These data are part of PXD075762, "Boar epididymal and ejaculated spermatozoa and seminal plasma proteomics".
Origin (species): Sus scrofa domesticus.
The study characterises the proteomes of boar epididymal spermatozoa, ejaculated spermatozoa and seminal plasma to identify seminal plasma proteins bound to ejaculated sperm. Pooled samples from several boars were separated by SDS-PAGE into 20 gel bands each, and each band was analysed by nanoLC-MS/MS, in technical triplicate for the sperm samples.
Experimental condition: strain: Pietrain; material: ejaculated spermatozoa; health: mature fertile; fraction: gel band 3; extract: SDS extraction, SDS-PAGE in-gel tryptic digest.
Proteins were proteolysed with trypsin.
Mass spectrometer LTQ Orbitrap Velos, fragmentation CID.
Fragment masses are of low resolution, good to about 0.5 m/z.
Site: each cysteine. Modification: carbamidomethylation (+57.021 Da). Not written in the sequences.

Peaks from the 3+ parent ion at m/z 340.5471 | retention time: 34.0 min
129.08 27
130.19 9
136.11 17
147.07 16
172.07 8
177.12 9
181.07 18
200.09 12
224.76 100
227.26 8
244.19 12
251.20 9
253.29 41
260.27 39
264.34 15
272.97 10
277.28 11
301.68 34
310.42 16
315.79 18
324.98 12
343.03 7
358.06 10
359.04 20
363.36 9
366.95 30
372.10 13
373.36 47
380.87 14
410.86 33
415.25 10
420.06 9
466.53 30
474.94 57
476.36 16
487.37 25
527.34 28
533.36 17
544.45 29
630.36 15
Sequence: AKYLGNLIK
Match probability: 99%
Mods: none
Elemental formula: C48H82N12O12
Error: +1.9 ppm
Explained intensity: 44%
Measured neutral mass: 1018.619 Da
Peak labels:
129.08 27 n/a
130.19 9 n/a
136.11 17 Imm-Y
147.07 16 y1
172.07 8 a2
177.12 9 n/a
181.07 18 n/a
200.09 12 n/a
224.76 100 n/a
227.26 8 n/a
244.19 12 y4^2
251.20 9 n/a
253.29 41 n/a
260.27 39 y2
264.34 15 n/a
272.97 10 y5^2
277.28 11 n/a
301.68 34 n/a
310.42 16 n/a
315.79 18 n/a
324.98 12 n/a
343.03 7 n/a
358.06 10 n/a
359.04 20 n/a
363.36 9 b3
366.95 30 n/a
372.10 13 n/a
373.36 47 y3
380.87 14 b7^2
410.86 33 y7^2
415.25 10 n/a
420.06 9 n/a
466.53 30 n/a
474.94 57 y8^2
476.36 16 b4
487.37 25 y4
527.34 28 y5-NH3
533.36 17 b5
544.45 29 y5
630.36 15 n/a